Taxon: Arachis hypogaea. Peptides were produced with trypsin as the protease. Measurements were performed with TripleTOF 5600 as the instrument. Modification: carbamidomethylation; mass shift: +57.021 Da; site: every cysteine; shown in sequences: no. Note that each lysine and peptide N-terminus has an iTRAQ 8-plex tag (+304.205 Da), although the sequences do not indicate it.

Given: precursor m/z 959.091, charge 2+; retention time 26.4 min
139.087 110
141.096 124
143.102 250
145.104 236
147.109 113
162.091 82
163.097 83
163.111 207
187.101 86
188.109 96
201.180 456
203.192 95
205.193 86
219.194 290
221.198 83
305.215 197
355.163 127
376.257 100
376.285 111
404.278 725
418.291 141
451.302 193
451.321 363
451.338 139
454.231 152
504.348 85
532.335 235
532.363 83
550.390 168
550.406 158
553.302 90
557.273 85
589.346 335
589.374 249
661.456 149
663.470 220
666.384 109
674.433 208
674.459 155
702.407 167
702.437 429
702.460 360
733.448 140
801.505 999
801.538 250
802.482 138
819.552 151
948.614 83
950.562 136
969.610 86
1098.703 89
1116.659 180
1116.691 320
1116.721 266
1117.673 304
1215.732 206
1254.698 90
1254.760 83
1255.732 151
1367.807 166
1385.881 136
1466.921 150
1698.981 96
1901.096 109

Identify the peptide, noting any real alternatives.
VQGIVPAEGVIVK
Probability: 0.99

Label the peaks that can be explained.
mz,ion
451.32,y1
550.39,y2
663.47,y3
819.55,y5
948.61,y6
1116.69,y8
1385.88,y11
404.28,b1
532.34,b2
702.44,b4
801.51,b5
969.61,b7
1254.76,b10
1367.81,b11
1098.70,y8-H2O
376.29,a1
504.35,a2
355.16,int PAEG
454.23,int PAEGV
305.22,tag ion

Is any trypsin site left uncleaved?
There are none.